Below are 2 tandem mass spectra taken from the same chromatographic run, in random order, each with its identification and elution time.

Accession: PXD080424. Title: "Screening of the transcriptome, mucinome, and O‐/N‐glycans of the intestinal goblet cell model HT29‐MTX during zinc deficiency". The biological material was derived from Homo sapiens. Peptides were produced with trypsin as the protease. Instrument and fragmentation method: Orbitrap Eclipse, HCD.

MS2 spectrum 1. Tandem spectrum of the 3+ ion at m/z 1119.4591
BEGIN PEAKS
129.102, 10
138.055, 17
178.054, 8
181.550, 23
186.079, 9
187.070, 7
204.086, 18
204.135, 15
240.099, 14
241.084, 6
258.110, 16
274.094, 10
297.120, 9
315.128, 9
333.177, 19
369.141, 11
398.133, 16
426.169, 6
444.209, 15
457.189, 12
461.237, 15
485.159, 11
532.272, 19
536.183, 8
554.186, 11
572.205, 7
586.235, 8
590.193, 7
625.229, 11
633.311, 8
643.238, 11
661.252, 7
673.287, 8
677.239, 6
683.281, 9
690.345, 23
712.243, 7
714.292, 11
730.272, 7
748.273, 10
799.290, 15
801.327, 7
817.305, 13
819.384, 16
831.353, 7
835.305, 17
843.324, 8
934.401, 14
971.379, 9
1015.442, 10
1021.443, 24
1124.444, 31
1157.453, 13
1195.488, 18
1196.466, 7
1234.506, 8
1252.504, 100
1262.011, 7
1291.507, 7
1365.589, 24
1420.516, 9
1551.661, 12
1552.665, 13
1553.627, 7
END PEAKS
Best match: EGGGDSSASSPTEEEQEQGEIGACSDEGTAQEGK, firm, 99%
Annotated peaks: {"129.102": "y1-H2O", "187.070": "b2", "204.135": "y2", "240.099": "int. EQ-H2O", "258.110": "int. EQ", "297.120": "int. EQG-H2O", "315.128": "int. EQG", "333.177": "y3", "398.133": "b5-H2O", "444.209": "y4-NH3", "457.189": "int. PTEE", "461.237": "y4", "485.159": "b6-H2O", "532.272": "y5", "572.205": "b7-H2O", "586.235": "int. PTEEE", "633.311": "y6", "643.238": "b8-H2O", "661.252": "b8", "690.345": "y7", "714.292": "int. PTEEEQ", "730.272": "b9-H2O", "748.273": "b9", "817.305": "b10-H2O", "819.384": "y8", "831.353": "y17-H2O++", "835.305": "b10", "934.401": "y9", "1021.443": "y10", "1124.444": "y11", "1195.488": "y12", "1234.506": "y13-H2O", "1252.504": "y13", "1291.507": "b14", "1365.589": "y14", "1420.516": "b15", "1551.661": "y16", "1552.665": "y16 isotope"}
tR = 42.0 min

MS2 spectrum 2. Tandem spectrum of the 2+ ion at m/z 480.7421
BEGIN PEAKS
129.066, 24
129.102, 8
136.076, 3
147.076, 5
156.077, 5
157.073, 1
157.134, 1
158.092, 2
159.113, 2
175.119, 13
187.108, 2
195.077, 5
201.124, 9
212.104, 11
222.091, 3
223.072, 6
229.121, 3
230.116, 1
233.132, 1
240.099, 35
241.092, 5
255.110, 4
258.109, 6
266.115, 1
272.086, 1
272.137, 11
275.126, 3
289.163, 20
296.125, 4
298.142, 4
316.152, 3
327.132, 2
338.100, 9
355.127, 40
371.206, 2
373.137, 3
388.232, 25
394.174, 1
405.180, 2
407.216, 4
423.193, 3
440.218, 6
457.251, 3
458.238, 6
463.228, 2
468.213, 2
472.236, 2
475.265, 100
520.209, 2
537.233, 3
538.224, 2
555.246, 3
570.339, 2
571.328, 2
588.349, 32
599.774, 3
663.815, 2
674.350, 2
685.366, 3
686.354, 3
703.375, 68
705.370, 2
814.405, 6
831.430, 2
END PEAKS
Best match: EQDLSVNR, firm, 99%
Annotated peaks: {"158.092": "y1-NH3", "159.113": "int. SV-CO", "175.119": "y1", "187.108": "int. SV", "201.124": "int. LS", "229.121": "int. DL", "230.116": "a2", "240.099": "b2-H2O", "258.109": "b2", "272.137": "y2-NH3", "289.163": "y2", "298.142": "int. DLS-H2O", "316.152": "int. DLS", "355.127": "b3-H2O", "371.206": "y3-NH3", "373.137": "b3", "388.232": "y3", "407.216": "y7-H2O++", "457.251": "y4-H2O", "458.238": "y4-NH3", "468.213": "b4-H2O", "475.265": "y4", "555.246": "b5-H2O", "570.339": "y5-H2O", "571.328": "y5-NH3", "588.349": "y5", "685.366": "y6-H2O", "686.354": "y6-NH3", "703.375": "y6", "814.405": "y7-NH3", "831.430": "y7"}
tR = 26.5 min